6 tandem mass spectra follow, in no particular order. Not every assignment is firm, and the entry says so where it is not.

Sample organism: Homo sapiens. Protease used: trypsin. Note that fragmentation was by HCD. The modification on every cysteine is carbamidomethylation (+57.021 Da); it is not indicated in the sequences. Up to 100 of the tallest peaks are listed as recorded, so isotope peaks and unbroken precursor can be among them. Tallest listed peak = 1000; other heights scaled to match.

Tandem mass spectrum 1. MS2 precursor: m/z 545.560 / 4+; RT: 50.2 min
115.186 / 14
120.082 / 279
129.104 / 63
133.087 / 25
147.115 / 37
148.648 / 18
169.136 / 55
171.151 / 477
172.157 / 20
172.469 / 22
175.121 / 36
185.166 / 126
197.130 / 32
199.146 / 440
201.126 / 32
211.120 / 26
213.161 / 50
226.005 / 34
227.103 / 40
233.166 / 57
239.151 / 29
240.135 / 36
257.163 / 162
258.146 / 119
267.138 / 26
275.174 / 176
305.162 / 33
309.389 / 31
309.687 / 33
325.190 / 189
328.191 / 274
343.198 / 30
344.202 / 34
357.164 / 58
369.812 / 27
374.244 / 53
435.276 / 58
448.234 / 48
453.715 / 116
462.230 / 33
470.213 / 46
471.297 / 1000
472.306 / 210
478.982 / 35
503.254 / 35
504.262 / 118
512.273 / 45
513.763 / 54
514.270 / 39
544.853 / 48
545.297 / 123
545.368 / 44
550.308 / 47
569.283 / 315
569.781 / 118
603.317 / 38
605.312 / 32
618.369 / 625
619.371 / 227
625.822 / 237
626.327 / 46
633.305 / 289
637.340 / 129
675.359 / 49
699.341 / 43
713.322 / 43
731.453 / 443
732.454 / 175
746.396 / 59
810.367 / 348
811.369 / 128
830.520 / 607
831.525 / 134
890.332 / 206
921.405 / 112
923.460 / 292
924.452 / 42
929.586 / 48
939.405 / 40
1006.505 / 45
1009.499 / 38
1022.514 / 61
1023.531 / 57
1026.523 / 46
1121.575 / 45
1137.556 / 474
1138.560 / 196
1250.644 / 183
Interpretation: VVEPPEKDDQLVVLFPVQK (99%)
Backbone bonds with an ion: 12 of 18
Species: Homo sapiens
Order not shown by the fragments: P4-D9
Ions assigned:
120.082 → immonium F
129.104 → y(1)-H2O
147.115 → y(1)
169.136 → int PV-CO
171.151 → a(2)
172.157 → a(2) isotope
185.166 → int LV-CO
197.130 → int PV
199.146 → b(2)
213.161 → int LV
227.103 → int EP
257.163 → y(2)-H2O
258.146 → y(2)-NH3
275.174 → y(2)
309.687 → y(5)++
325.190 → int PVQ
328.191 → b(3)
344.202 → int FPV
374.244 → y(3)
471.297 → y(4)
569.283 → b(10)++
569.781 → b(10)++ isotope
618.369 → y(5)
619.371 → y(5) isotope
625.822 → b(11)++
626.327 → b(11)++ isotope
675.359 → b(12)++
713.322 → int PEKDDQ
731.453 → y(6)
732.454 → y(6) isotope
830.520 → y(7)
831.525 → y(7) isotope
929.586 → y(8)
1009.499 → b(9)
1137.556 → b(10)
1138.560 → b(10) isotope
1250.644 → b(11)

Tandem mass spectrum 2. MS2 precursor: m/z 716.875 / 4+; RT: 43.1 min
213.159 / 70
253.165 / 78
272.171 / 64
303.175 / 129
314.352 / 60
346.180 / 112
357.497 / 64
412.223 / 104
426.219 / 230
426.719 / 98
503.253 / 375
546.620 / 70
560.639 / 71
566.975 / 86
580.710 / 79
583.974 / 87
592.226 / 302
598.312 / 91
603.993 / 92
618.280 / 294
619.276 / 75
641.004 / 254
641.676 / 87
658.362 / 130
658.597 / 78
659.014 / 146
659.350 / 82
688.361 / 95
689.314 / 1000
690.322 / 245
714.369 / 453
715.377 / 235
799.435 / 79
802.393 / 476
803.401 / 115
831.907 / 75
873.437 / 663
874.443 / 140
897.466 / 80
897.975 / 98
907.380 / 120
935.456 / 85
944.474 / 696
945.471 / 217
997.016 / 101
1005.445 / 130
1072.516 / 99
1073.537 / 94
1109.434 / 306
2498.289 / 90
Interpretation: LRSEIDHVKKQCANLQAAIADAEQR (90%)
Backbone bonds with an ion: 10 of 24
Order not shown by the fragments: L1-D6, V8-L15, A22-E23, Q24-R25
Ions assigned:
253.165 → b(2)-NH3
303.175 → y(2)
426.219 → b(7)++
426.719 → b(7)++ isotope
503.253 → y(4)
598.312 → b(15)+++
618.280 → y(5)
641.004 → b(16)+++
688.361 → b(18)+++
689.314 → y(6)
690.322 → y(6) isotope
714.369 → b(6)
715.377 → b(6) isotope
802.393 → y(7)
803.401 → y(7) isotope
831.907 → b(14)-NH3++
873.437 → y(8)
874.443 → y(8) isotope
944.474 → y(9)
945.471 → y(9) isotope

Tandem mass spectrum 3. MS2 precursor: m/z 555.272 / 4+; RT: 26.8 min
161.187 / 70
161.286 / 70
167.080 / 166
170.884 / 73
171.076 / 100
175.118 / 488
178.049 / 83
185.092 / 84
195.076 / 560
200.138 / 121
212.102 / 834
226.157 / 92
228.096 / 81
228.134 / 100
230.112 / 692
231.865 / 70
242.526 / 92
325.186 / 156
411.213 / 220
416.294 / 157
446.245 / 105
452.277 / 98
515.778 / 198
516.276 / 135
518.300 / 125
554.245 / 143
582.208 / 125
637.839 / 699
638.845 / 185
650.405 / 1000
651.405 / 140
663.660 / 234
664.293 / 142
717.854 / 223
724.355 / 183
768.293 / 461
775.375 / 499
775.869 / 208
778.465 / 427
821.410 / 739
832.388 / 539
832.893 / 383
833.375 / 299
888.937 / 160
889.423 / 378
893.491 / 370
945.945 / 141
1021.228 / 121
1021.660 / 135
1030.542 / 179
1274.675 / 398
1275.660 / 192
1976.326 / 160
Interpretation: TQPNLDNCPFHDQPHLKR with an M+1 precursor (90%)
Backbone bonds with an ion: 12 of 17
Species: Homo sapiens
Order not shown by the fragments: T1-Q2, D6-N7, P9-F10, P14-H15, L16-K17
Ions assigned:
175.118 → y(1)
200.138 → y(3)-NH3++
212.102 → b(2)-H2O
228.134 → int NL
230.112 → b(2)
325.186 → int PNL
416.294 → y(3)
515.778 → y(8)++
516.276 → y(8)++ isotope
637.839 → y(10)++
650.405 → y(5)
651.405 → y(5) isotope
717.854 → y(11)++
778.465 → y(6)
832.388 → y(13)++
832.893 → y(13)++ isotope
888.937 → y(14)++
893.491 → y(7)
945.945 → y(15)++
1030.542 → y(8)
1274.675 → y(10)

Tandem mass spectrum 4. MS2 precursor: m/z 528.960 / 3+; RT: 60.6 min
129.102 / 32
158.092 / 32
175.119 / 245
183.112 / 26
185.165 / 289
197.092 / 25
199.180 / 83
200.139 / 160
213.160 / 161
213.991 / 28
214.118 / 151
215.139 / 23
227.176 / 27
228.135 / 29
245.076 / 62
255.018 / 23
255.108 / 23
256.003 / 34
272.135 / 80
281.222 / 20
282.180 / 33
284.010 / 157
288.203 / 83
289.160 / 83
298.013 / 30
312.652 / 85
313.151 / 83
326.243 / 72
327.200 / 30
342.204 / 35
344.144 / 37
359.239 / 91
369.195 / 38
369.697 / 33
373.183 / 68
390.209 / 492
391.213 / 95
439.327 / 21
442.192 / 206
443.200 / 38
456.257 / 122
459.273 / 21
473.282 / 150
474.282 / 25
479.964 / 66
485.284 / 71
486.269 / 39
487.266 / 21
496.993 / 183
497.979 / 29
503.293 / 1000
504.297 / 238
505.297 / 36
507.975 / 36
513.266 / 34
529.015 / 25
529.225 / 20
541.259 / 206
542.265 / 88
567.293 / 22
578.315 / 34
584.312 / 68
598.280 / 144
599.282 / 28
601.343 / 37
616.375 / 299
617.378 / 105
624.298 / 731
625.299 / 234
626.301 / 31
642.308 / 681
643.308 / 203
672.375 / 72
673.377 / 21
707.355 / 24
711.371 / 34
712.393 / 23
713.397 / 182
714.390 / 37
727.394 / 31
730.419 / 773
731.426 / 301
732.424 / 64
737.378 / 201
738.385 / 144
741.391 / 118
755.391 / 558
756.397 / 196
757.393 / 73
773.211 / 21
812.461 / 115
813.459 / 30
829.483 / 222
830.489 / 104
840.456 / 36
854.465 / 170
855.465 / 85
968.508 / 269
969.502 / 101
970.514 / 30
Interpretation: (+42.01)-GVDEVTIVNILTNR (99%)
Backbone bonds with an ion: 7 of 13
Species: Homo sapiens
Order not shown by the fragments: G1-I7
Ions assigned:
158.092 → y(1)-NH3
175.119 → y(1)
272.135 → y(2)-NH3
289.160 → y(2)
327.200 → int IVN
344.144 → int VDE
373.183 → y(3)-NH3
390.209 → y(3)
391.213 → y(3) isotope
485.284 → y(4)-H2O
486.269 → y(4)-NH3
503.293 → y(4)
504.297 → y(4) isotope
505.297 → y(4) 2nd isotope
616.375 → y(5)
617.378 → y(5) isotope
713.397 → y(6)-NH3
730.419 → y(6)
731.426 → y(6) isotope
732.424 → y(6) 2nd isotope
812.461 → y(7)-NH3
813.459 → y(7)-NH3 isotope
829.483 → y(7)
830.489 → y(7) isotope

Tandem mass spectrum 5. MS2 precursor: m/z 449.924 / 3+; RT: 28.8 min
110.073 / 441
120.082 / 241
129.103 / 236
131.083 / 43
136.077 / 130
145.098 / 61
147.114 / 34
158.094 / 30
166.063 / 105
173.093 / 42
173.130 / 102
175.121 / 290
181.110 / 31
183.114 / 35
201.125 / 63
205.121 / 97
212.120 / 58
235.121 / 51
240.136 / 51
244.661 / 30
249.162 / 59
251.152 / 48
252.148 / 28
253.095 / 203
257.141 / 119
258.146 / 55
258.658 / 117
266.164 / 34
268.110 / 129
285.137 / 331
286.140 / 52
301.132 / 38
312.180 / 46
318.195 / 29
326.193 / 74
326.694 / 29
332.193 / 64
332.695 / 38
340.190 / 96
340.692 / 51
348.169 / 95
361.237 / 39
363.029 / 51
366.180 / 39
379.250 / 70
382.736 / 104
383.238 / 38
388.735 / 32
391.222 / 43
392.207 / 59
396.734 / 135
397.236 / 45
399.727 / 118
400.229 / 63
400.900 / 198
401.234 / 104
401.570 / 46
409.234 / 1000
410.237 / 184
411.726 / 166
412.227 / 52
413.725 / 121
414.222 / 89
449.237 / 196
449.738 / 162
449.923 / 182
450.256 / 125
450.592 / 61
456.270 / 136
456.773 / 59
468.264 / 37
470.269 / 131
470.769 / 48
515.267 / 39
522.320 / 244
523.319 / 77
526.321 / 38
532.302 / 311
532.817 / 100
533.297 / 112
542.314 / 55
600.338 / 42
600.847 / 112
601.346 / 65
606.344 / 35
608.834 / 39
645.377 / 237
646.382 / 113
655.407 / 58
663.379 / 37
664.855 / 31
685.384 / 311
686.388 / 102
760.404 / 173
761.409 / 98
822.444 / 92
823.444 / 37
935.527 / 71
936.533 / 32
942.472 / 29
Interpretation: FHKLHYLPHR (99%)
Backbone bonds with an ion: 9 of 9
Species: Homo sapiens
Order not shown by the fragments: none
Ions assigned:
110.073 → immonium H
120.082 → immonium F
136.077 → immonium Y
158.094 → y(1)-NH3
175.121 → y(1)
205.121 → y(3)++
235.121 → int PH
251.152 → int LH
257.141 → a(2)
266.164 → int HK
285.137 → b(2)
286.140 → b(2) isotope
301.132 → int HY
312.180 → y(2)
332.193 → b(5)++
332.695 → b(5)++ isotope
379.250 → int HKL
391.222 → y(3)-H2O
392.207 → y(3)-NH3
400.900 → y(9)+++
401.234 → y(9)+++ isotope
401.570 → y(9)+++ 2nd isotope
409.234 → y(3)
410.237 → y(3) isotope
411.726 → y(6)++
412.227 → y(6)++ isotope
413.725 → b(6)++
449.923 → precursor+++
450.256 → precursor+++ isotope
450.592 → precursor+++ 2nd isotope
468.264 → y(7)++
470.269 → b(7)++
470.769 → b(7)++ isotope
522.320 → y(4)
523.319 → y(4) isotope
526.321 → b(4)
542.314 → int KLHY
600.847 → y(9)++
601.346 → y(9)++ isotope
663.379 → b(5)
685.384 → y(5)
686.388 → y(5) isotope
822.444 → y(6)
823.444 → y(6) isotope
935.527 → y(7)
936.533 → y(7) isotope

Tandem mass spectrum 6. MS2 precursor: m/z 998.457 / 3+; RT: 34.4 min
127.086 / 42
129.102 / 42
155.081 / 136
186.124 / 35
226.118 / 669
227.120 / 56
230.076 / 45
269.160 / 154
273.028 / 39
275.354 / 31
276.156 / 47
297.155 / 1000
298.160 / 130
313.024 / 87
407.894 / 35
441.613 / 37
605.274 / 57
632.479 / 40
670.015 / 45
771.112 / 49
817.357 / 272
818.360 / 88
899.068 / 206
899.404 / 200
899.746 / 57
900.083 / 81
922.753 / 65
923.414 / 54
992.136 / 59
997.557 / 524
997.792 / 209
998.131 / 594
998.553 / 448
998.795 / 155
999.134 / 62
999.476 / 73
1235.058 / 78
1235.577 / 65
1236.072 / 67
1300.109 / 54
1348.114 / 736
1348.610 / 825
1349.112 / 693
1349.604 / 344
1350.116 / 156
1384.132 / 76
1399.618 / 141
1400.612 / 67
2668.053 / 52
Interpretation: (+42.01)-GGAAPEGPNEAEVTSGKPEQEVPDAEEEK (60%)
Ions assigned:
129.102 → y(1)-H2O
276.156 → y(2)
297.155 → int GAAP
298.160 → int GAAP isotope
605.274 → y(5)
817.357 → y(7)
818.360 → y(7) isotope
922.753 → y(26)+++
1235.058 → y(23)++
1348.114 → y(25)++
1348.610 → y(25)++ isotope
1349.112 → y(25)++ 2nd isotope
1349.604 → y(25)++ 3rd isotope
1399.618 → y(12)
1400.612 → y(12) isotope